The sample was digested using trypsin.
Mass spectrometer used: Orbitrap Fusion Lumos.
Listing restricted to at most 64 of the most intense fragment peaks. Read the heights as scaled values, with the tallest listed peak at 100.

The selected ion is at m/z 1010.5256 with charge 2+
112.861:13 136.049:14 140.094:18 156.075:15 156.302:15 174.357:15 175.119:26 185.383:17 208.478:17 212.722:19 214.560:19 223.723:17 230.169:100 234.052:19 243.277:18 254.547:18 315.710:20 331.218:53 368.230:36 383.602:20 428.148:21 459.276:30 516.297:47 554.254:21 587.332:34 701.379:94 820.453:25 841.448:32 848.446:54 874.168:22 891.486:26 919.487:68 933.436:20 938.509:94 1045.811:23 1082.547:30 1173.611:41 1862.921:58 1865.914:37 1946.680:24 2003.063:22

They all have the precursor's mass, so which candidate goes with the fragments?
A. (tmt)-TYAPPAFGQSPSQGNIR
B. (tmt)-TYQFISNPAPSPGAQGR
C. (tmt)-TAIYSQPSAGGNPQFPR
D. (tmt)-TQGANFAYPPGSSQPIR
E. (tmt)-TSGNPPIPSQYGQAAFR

Choice D, (tmt)-TQGANFAYPPGSSQPIR.

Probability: 99%
Ion assignments: y1 = 175.119, intact tag = 230.169, b1 = 331.218, y3-17 = 368.230, b2 = 459.276, b3 = 516.297, int PPGSSQ = 554.254, b4 = 587.332, b5 = 701.379, a6 = 820.453, y8 = 841.448, b6 = 848.446, a7 = 891.486, b7 = 919.487, y9 = 938.509, b8 = 1082.547